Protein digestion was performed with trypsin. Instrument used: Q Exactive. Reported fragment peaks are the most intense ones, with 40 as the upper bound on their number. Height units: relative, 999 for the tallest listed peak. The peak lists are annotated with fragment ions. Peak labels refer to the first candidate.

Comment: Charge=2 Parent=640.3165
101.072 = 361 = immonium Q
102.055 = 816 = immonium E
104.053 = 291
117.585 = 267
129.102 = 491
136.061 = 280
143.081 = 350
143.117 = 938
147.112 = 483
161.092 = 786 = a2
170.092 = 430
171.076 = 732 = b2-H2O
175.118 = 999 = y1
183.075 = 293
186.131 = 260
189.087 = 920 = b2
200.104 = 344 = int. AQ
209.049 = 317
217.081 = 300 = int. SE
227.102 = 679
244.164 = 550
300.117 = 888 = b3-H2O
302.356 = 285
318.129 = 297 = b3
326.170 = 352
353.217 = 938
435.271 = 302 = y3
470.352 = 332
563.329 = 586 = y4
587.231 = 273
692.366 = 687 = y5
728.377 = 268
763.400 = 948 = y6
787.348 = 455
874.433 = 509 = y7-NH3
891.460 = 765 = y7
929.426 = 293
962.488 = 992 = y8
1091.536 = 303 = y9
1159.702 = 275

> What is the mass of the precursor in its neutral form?
It comes to 1278.618 Da, via (m/z − 1.00728) × 2.

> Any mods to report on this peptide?
No, none.

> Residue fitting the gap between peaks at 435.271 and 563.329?
Gap of 128.058 observed, consistent with residue mass 128.059 for glutamine (Q).

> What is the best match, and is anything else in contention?
TSEAQAEQFLR 0.99